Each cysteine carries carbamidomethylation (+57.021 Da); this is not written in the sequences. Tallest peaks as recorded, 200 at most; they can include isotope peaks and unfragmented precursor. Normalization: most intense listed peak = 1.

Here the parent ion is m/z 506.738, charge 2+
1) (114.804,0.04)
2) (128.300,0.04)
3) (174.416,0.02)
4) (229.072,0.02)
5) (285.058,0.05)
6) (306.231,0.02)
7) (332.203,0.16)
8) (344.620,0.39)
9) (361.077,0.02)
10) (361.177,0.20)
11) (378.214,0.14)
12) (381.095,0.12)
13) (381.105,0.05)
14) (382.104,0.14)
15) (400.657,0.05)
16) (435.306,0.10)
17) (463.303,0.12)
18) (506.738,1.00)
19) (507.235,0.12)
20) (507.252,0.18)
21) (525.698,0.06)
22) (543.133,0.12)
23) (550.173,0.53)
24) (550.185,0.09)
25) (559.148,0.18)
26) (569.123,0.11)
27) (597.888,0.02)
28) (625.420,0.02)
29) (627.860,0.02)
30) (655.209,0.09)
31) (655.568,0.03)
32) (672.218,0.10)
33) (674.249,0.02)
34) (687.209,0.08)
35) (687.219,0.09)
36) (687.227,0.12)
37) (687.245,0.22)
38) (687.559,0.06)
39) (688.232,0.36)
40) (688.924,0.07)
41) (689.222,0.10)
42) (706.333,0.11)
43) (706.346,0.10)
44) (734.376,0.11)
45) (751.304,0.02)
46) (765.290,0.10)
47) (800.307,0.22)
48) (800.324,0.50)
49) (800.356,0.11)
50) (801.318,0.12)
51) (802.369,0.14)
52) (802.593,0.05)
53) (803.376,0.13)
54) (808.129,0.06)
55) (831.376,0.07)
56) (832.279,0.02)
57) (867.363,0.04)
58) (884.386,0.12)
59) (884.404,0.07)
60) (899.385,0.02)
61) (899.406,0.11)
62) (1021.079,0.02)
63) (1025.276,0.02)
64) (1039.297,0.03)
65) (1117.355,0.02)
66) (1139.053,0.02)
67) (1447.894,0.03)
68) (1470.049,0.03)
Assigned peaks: 400.657: y5^2 | 435.306: a4 | 463.303: b4 | 506.738: precursor^2 | 507.235: precursor^2 isotope | 550.173: y3 | 687.227: y4 | 706.333: b5 | 800.324: y5 | 899.385: y6
Candidate: LVLHY[+79.9663]CK
Confidence in the match: very high, 99%
Molecular formula: C43H70N11O13PS
Calculated mass: 1011.4613 Da
Bond coverage: 5 of 6
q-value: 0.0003
Taxon: Homo sapiens

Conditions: The sample originates from Homo sapiens. Sample conditions: strain: HEK293T; material: cell lysate; extract: TiO2 phosphopeptide enrichment. The peptides result from digestion with trypsin.